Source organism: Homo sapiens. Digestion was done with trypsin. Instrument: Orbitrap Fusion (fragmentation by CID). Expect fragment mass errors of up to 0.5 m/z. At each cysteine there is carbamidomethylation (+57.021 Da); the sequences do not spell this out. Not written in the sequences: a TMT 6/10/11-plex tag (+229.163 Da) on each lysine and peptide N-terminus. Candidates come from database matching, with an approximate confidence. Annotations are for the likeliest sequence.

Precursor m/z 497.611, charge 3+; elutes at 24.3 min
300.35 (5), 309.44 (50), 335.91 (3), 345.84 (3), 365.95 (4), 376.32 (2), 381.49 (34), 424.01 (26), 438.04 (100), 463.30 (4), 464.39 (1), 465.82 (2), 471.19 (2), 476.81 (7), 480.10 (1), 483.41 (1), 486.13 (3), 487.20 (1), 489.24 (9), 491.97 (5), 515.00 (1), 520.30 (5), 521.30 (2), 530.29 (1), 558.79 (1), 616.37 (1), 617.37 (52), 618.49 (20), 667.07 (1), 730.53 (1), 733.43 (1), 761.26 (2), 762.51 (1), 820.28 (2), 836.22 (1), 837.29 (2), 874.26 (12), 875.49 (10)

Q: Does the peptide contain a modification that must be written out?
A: Negative.

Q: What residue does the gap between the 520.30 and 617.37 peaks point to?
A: A difference of 97.07 is observed; it matches proline (P), residue mass 97.05.

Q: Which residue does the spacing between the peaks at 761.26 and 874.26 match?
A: Here the gap is 113.00, a match for leucine or isoleucine (L/I) with its residue mass of 113.08.

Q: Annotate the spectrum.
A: 300.35 = y4-H2O^2, 309.44 = y4^2, 345.84 = b3^2, 365.95 = y5^2, 376.32 = y1, 381.49 = b4^2, 438.04 = b5^2, 463.30 = y2, 464.39 = y2 iso1, 486.13 = b6^2, 520.30 = y3, 521.30 = y3 iso1, 617.37 = y4, 618.49 = y4 iso1, 761.26 = b4, 874.26 = b5

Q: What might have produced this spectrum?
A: YHCAIPGSK [0.99]

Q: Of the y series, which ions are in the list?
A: y1, y2, y3, y4 and y5.

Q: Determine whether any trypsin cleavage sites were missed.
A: No.